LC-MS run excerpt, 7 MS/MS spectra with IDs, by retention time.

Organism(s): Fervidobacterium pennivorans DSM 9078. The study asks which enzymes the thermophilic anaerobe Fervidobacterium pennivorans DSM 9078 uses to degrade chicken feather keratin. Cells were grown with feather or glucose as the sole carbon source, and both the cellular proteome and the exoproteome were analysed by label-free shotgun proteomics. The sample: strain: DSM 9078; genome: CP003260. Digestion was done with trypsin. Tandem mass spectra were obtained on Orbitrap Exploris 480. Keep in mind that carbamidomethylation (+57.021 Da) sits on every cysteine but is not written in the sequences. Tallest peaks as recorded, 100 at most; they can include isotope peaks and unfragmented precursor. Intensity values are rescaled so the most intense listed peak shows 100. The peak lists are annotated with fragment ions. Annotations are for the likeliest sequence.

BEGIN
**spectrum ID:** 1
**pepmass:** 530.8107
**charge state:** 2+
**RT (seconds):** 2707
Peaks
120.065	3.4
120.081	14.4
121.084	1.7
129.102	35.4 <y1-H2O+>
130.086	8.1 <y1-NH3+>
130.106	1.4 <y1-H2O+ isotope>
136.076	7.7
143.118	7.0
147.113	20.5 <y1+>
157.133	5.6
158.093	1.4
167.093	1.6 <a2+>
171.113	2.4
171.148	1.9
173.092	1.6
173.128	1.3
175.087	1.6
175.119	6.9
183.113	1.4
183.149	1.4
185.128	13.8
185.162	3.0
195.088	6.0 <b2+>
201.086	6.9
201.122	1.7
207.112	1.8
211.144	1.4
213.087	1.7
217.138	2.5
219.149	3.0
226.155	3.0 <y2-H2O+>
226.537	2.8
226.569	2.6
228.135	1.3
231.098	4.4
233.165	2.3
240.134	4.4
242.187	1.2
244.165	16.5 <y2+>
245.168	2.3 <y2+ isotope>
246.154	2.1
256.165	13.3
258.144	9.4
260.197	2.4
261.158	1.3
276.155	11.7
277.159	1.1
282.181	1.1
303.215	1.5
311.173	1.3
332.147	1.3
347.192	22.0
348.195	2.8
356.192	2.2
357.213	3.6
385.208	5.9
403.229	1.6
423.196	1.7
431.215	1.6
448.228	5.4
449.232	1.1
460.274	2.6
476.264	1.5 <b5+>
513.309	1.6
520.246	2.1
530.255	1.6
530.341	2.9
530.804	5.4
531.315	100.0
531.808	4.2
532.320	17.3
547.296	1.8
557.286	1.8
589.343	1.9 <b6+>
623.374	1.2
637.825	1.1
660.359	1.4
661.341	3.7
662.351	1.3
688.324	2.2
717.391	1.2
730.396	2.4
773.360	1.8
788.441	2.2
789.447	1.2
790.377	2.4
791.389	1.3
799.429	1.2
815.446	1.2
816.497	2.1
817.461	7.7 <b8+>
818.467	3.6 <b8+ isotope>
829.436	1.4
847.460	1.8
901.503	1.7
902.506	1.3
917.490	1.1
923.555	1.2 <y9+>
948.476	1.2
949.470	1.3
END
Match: HGPIALLDPK
Chance of being right: 0.99
Elemental formula: C49H81N13O13; Calculated mass: 1059.6077 Da; Precursor mass error: -0.8 ppm; Backbone bonds with an ion: 6 of 9; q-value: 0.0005

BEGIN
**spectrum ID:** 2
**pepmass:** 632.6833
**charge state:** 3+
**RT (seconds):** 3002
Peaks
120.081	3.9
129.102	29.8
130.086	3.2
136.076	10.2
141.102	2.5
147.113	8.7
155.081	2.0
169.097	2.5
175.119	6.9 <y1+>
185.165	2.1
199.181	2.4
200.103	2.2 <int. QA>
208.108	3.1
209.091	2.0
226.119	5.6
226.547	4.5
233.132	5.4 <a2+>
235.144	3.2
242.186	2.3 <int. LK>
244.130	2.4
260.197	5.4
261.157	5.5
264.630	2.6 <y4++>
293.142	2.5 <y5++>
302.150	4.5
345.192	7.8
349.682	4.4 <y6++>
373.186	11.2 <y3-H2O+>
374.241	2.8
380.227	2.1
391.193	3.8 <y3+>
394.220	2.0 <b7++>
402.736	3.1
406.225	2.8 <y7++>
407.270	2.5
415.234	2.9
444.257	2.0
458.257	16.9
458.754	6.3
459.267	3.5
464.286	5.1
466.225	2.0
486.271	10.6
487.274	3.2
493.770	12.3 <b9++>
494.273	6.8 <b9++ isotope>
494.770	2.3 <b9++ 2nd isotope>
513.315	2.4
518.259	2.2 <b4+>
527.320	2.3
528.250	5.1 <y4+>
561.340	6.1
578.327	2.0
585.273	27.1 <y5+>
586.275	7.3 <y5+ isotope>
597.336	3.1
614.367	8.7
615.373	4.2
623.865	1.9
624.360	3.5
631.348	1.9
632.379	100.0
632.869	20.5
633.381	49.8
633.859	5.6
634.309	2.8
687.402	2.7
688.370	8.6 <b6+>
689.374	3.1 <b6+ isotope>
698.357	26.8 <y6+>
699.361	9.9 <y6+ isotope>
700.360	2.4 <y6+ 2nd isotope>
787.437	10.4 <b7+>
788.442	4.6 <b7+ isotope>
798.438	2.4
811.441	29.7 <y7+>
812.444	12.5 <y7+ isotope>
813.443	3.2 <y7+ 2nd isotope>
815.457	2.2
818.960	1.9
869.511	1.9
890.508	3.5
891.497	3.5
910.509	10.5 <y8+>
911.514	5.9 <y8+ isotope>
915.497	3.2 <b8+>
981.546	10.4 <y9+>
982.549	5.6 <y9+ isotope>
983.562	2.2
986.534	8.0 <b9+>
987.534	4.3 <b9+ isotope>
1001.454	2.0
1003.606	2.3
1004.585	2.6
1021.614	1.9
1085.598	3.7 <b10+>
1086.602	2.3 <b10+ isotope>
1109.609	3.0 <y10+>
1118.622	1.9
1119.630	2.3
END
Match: M[Oxidation]LKELGVQAVIIGHSER
Chance of being right: 0.99
Elemental formula: C82H142N24O25S; Calculated mass: 1895.0299 Da; Precursor mass error: -0.9 ppm; Backbone bonds with an ion: 11 of 16; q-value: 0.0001

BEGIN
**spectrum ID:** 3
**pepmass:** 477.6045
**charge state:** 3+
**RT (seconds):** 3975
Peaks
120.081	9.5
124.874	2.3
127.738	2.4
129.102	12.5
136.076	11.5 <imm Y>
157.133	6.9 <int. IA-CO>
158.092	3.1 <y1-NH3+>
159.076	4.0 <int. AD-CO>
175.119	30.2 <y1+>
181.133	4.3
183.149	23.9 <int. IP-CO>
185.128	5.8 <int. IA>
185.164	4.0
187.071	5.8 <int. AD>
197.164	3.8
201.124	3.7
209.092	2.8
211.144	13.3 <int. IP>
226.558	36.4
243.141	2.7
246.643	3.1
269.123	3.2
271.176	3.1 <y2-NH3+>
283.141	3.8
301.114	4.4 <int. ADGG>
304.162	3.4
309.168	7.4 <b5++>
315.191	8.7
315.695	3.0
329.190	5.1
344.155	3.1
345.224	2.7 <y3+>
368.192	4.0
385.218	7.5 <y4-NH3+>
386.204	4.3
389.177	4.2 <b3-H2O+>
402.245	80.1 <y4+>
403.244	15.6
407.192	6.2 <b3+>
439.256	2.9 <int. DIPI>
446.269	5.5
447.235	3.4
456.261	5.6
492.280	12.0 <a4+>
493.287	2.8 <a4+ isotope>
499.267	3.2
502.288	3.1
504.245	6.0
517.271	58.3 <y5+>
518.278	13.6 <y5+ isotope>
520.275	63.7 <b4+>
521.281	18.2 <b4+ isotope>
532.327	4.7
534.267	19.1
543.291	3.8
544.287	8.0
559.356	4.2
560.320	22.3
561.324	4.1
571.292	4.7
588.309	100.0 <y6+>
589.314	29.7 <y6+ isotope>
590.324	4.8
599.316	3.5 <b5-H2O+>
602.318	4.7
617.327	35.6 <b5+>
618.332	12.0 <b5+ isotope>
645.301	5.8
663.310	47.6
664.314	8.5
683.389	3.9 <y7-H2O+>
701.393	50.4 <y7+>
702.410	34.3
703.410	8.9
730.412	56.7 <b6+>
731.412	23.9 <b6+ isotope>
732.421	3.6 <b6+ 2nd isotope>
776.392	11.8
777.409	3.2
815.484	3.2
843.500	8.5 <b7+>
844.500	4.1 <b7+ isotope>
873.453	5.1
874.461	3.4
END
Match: KYDIPIIADGGIR
Chance of being right: 0.99
Elemental formula: C65H107N17O19; Calculated mass: 1429.7929 Da; Precursor mass error: -0.9 ppm; Backbone bonds with an ion: 9 of 12; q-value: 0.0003

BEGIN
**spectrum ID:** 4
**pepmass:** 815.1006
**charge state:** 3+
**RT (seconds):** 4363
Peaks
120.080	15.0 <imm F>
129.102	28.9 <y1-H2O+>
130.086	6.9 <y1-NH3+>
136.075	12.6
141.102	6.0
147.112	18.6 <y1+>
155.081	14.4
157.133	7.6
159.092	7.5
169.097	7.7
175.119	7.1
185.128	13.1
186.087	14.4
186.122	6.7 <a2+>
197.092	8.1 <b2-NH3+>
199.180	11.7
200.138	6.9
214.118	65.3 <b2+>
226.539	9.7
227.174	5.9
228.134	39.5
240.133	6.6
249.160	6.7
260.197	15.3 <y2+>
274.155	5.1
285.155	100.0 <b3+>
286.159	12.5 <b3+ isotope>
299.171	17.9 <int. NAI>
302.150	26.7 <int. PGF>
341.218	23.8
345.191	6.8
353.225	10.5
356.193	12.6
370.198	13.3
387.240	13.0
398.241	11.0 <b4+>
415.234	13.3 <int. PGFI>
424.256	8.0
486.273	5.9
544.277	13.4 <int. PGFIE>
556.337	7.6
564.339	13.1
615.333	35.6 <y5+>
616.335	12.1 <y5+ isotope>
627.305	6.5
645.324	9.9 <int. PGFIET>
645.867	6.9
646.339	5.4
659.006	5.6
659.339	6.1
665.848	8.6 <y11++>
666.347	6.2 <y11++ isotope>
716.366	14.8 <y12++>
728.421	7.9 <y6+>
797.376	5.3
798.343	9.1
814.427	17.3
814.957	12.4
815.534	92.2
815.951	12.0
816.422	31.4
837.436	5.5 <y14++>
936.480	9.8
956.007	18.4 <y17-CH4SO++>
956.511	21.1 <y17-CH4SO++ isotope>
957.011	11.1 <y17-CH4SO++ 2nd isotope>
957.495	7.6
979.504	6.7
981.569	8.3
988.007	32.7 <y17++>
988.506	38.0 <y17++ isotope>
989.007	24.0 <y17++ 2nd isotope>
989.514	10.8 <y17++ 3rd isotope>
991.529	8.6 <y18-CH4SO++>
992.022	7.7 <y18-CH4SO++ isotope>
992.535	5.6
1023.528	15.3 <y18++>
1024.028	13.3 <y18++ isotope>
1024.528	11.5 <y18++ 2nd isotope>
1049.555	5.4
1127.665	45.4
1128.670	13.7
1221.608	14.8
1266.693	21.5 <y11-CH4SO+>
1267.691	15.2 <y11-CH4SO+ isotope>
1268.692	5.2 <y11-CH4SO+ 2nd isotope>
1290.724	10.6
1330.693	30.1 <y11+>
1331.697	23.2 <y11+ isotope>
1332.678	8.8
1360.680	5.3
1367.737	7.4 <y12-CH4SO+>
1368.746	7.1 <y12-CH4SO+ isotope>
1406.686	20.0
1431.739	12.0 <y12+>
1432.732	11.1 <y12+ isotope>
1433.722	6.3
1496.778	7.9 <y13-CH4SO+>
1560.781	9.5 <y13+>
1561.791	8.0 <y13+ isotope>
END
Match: VNAIAPGFIETPM[Oxidation]TEKLPEEIK
Chance of being right: 0.99
Elemental formula: C110H179N25O35S; Calculated mass: 2442.2716 Da; Precursor mass error: +3.4 ppm; Backbone bonds with an ion: 12 of 21; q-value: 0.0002

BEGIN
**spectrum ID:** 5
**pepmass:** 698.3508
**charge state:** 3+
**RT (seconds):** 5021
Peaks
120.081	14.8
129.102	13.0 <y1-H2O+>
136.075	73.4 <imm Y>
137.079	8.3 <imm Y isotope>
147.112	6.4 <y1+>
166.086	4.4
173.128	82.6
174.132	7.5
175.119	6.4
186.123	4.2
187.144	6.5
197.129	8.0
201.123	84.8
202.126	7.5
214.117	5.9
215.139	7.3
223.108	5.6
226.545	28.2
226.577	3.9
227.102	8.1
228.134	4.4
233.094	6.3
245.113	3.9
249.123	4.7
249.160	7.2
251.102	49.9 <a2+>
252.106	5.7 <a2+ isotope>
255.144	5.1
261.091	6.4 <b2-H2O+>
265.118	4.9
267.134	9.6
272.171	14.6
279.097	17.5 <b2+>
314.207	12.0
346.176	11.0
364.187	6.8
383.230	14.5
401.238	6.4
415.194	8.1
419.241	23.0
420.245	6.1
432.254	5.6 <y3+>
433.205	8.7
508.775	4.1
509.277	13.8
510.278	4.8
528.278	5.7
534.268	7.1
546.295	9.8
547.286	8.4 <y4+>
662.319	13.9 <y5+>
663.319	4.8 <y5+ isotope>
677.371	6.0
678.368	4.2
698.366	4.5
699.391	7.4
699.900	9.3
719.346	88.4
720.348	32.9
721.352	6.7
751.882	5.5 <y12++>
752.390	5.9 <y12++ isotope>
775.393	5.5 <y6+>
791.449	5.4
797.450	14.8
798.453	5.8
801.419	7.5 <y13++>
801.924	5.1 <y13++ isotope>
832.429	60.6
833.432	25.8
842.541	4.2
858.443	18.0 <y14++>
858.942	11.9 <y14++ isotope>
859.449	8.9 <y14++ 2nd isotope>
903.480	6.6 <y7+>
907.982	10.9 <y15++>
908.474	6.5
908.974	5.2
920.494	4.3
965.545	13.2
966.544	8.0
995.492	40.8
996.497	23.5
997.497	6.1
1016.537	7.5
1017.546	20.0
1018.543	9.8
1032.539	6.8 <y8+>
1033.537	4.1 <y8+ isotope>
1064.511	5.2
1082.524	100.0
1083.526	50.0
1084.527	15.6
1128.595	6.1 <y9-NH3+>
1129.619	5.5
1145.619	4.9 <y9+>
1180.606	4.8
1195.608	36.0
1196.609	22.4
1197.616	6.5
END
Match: DYVNVDELLEKIDDREK
Chance of being right: 0.99
Elemental formula: C90H145N23O34; Calculated mass: 2092.0324 Da; Precursor mass error: -0.9 ppm; Backbone bonds with an ion: 12 of 16; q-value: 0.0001
Likely interfering peptide: SIISYIGQDFPR (2+), giving y1+ 175.119, b2+ 201.123, y2+ 272.171, b3+ 314.207, b4+ 401.238, y3+ 419.241, y4+ 534.268, y6+ 719.346, y7+ 832.429, y8+ 995.492, y9+ 1082.524, y10+ 1195.608

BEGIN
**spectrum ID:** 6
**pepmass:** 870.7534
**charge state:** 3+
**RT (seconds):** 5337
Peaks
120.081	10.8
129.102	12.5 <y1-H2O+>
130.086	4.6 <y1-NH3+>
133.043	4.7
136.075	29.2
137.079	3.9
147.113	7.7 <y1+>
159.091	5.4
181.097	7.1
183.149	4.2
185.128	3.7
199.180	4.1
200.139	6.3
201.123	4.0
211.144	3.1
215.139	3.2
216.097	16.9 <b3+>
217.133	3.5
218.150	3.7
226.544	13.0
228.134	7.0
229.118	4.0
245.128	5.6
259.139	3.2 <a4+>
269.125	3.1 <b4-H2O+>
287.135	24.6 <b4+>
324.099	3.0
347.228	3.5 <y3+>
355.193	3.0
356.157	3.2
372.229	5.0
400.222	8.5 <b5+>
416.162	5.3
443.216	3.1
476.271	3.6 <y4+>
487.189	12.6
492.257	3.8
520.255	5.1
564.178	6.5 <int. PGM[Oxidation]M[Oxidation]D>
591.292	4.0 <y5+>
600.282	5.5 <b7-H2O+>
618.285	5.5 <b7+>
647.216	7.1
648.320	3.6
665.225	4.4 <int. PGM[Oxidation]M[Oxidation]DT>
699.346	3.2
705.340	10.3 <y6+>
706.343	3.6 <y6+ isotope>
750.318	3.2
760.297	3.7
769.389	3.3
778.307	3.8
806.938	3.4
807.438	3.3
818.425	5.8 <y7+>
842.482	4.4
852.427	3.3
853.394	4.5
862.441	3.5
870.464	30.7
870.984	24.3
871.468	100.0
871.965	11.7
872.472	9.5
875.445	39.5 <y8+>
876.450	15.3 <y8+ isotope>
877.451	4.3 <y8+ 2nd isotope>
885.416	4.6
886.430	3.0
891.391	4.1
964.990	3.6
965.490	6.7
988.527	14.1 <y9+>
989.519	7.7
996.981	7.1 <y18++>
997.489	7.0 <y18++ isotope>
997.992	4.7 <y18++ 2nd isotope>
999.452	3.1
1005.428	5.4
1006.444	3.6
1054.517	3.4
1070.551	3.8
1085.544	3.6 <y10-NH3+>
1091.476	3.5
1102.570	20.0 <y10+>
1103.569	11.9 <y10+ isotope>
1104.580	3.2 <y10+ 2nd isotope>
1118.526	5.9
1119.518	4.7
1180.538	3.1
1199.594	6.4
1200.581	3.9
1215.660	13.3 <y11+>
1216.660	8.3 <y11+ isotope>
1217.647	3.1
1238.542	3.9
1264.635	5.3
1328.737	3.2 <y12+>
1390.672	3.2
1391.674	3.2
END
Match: SGAAISMPGM[Oxidation]M[Oxidation]DTILNLGLNDETVK
Chance of being right: 0.98
Elemental formula: C108H184N28O40S3; Calculated mass: 2609.2387 Da; Precursor mass error: -0.1 ppm; Backbone bonds with an ion: 15 of 24; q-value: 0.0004

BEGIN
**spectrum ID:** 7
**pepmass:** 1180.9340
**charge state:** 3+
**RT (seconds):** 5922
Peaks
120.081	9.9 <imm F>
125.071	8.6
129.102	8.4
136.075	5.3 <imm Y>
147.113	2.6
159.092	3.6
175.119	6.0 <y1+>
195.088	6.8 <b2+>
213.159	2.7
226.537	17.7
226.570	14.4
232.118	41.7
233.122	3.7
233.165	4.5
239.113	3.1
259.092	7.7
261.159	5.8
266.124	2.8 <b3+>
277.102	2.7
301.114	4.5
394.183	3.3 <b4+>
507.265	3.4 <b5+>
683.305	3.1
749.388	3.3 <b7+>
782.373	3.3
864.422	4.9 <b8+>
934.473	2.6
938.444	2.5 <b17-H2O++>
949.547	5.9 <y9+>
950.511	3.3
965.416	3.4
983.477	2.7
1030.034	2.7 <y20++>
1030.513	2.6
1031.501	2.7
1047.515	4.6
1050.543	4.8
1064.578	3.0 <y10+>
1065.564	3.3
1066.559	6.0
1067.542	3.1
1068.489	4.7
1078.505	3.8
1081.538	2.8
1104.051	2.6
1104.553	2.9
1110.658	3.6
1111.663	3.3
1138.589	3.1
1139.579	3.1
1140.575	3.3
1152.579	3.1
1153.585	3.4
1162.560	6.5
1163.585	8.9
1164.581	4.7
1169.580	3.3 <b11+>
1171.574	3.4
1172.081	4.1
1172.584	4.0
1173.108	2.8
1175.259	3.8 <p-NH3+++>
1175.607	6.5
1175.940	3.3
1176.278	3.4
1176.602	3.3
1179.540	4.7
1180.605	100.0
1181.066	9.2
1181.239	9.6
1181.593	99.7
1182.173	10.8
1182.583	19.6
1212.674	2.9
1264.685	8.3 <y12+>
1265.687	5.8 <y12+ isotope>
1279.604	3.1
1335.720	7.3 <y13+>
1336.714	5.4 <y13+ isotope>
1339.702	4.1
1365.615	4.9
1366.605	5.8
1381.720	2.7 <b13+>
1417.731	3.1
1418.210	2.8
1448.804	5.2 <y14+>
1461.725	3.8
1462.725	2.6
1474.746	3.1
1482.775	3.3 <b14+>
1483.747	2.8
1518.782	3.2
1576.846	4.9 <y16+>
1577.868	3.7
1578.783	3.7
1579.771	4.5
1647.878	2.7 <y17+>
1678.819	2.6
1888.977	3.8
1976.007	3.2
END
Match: HGAQLLEDGFTVLTHCNAGALATVDYGTALGVLR
Chance of being right: 0.99
Elemental formula: C155H246N44O49S; Calculated mass: 3539.7831 Da; Precursor mass error: -0.8 ppm; Backbone bonds with an ion: 17 of 33; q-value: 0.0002